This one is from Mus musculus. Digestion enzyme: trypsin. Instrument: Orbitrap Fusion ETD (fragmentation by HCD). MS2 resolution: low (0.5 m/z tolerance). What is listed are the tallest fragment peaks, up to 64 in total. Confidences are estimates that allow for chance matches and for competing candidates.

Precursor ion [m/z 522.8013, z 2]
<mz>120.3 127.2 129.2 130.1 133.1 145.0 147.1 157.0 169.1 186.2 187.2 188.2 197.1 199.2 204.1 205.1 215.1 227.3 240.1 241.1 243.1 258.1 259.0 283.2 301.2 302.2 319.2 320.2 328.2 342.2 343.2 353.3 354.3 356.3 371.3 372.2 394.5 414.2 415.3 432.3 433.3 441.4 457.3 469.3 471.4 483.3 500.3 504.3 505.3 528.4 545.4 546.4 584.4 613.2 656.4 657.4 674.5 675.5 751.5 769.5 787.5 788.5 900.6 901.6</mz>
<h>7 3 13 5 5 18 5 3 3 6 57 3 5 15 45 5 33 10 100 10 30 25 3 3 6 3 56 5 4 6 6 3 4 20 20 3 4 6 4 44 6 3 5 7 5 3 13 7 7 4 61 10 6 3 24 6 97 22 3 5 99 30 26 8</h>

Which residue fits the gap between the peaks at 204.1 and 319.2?
A residue mass of 115.0, that of aspartate (D), matches the observed gap of 115.1.

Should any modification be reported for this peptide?
Yes, it is modified: carbamylation on the N-terminus.

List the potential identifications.
[Carbamyl]-TLLEILDGK - 85%; other - 15%

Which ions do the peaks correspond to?
y1 = 147.1, y2 = 204.1, y3 = 319.2, y4 = 432.3, y5 = 545.4, y6 = 674.5, y7 = 787.5, y8 = 900.6, b1 = 145.0, b2 = 258.1, b3 = 371.3, b4 = 500.3, y1-H2O = 129.2, y2-H2O = 186.2, y2-NH3 = 187.2, y3-H2O = 301.2, y4-H2O = 414.2, y5-NH3 = 528.4, y6-H2O = 656.4, y7-H2O = 769.5, b2-H2O = 240.1, b3-H2O = 353.3, b3 13C = 372.2, y4 13C = 433.3, y5 13C = 546.4, y6 13C = 675.5, y7 13C = 788.5, y8 13C = 901.6